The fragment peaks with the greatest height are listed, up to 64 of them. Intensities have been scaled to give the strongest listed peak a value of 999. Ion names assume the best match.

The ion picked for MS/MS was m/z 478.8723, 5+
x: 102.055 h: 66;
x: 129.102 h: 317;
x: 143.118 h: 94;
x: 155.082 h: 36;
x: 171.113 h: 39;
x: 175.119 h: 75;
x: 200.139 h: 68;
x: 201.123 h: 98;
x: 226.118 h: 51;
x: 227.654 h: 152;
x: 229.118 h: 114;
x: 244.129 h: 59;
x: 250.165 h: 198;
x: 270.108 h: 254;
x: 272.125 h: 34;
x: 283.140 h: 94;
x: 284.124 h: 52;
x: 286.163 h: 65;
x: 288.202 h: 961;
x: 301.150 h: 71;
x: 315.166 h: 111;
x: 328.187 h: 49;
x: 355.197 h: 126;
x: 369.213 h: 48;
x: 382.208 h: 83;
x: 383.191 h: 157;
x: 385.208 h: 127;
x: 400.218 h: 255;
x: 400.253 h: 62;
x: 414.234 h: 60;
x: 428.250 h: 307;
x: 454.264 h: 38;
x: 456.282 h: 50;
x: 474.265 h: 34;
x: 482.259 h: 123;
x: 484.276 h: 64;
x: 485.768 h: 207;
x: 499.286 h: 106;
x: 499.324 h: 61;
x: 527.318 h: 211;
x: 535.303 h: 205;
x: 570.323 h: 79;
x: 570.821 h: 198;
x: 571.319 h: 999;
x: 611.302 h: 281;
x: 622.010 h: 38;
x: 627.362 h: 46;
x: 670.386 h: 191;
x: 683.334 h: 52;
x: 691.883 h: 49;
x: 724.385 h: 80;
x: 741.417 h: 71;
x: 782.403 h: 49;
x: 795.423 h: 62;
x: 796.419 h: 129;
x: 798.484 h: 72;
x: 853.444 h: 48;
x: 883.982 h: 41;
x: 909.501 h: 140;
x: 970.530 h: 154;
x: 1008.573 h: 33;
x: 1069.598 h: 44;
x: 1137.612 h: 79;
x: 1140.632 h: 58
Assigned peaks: 175.119 y1 +R | 288.202 y2 +I | 474.265 y4 +AD | 571.319 y5 +P | 286.163 y5(2+) | 670.386 y6 +V | 798.484 y7 +K | 970.530 y9 +GD | 485.768 y9(2+) | 1069.598 y10 +V | 535.303 y10(2+) | 1140.632 y11 +A | 570.821 y11(2+) | 627.362 y12(2+) +I | 691.883 y13(2+) +E | 741.417 y14(2+) +V | 883.982 y17(2+) +GDI | 622.010 y18(3+) +P | 200.139 b2 +AK | 315.166 b3 +D | 428.250 b4 +I | 527.318 b5 +V | 796.419 b8 +PGD | 909.501 b9 +I | 1008.573 b10 +V | 1137.612 b11 +E | 400.253 a4 | 499.324 a5 | 143.118 internal AV-28 | 155.082 internal PG | 171.113 internal AV | 201.123 internal DI-28 | 229.118 internal DI | 244.129 internal KD | 270.108 internal PGD | 272.125 internal VGD | 284.124 internal PAD | 301.150 internal GDK | 328.187 internal DIV | 383.191 internal PGDI | 385.208 internal GDIV | 400.218 internal VGDK | 456.282 internal KDIV | 482.259 internal PGDIV | 611.302 internal PGDIVE | 102.055 E immonium
Best match: AKDIVPGDIVEIAVGDKVPADIR
Conf.: 99%
Mass error: +1.4 ppm | Explained intensity: 80% | Cleavages seen: 18 of 22 | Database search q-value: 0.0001 | Protein match: Sarcoplasmic/endoplasmic reticulum calcium ATPase 2 (ATP2A2, P16615) | Position in protein: 142-164 | Species: Homo sapiens | Order not fixed by the main ion series: A1-K2, G7-D8, G15-D16, A20-D21

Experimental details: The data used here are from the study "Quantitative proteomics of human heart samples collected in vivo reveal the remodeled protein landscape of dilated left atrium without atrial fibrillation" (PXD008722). The origin of the sample is Homo sapiens. The sample: material: right atrium biopsy; clinical group: mitral valve regurgitation; fraction: 8. Digestion of the proteins employed trypsin. Fragmentation by HCD; spectra measured on Q Exactive.